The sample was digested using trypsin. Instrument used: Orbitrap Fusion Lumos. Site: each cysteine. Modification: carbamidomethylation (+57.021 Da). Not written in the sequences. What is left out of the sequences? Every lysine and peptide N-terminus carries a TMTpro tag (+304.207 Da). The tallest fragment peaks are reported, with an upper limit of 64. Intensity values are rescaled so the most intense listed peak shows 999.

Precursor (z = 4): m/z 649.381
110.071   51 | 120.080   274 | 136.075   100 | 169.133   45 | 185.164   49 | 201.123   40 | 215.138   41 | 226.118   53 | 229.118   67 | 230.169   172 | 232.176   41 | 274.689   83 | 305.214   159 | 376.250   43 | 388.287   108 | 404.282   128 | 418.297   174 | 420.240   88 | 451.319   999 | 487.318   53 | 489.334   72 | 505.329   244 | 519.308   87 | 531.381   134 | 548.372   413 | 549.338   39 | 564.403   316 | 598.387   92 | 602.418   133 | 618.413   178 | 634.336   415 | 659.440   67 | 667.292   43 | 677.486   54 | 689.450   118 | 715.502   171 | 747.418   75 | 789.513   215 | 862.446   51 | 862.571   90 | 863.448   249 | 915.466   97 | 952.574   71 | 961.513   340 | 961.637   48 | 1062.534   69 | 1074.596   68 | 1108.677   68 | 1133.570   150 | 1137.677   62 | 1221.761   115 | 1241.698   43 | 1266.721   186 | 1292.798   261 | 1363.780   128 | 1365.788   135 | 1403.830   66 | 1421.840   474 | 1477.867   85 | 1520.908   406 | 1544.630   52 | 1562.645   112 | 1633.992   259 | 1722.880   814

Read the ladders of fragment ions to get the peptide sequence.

For precursor m/z 649.381 and charge 4+: neutral mass 2593.495 Da.

The y ladder begins at 19.018 (water plus a proton) and is read from the C-terminus:
y1 451.319: +432.301 = K(+304.21)
y2 598.387: +147.068 = F
y 952.574: +354.187 = an open gap
y 1108.677: +156.103 = R
y 1221.761: +113.084 = L/I
y 1292.798: +71.037 = A
y 1421.840: +129.042 = E
y 1520.908: +99.068 = V
y 1633.992: +113.084 = L/I
Interval from the last y ion to the full peptide (MH+): 960.51 = an open gap

From the N-terminus, the b series, with one proton (1.007) as its origin:
b1 420.240: +419.233 = D with the terminal +304.21
b2 519.308: +99.068 = V
b3 634.336: +115.028 = D
b4 747.418: +113.082 = L/I
b5 862.446: +115.028 = D
b6 961.513: +99.067 = V
b7 1074.596: +113.083 = L/I

Result: DVDLDVLVEALR[354.187]FK, incomplete where a mass is shown. Mass does not tell L from I, so L stands for either.

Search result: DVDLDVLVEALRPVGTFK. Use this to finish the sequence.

354.187 = PVGT (calculated 354.190)
Whole peptide: calculated 2593.498 Da, measured 2593.495.

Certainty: confident, 99%
Identified fragments: 120.080 Imm-F, 201.123 internal DL-CO, 229.118 internal DL, 305.214 intact tag, 420.240 b(1), 451.319 y(1), 519.308 b(2), 598.387 y(2), 634.336 b(3), 747.418 b(4), 862.446 b(5), 952.574 y(6), 961.513 b(6), 1074.596 b(7), 1108.677 y(7), 1221.761 y(8), 1292.798 y(9), 1403.830 y(10)-H2O, 1421.840 y(10), 1520.908 y(11), 1633.992 y(12)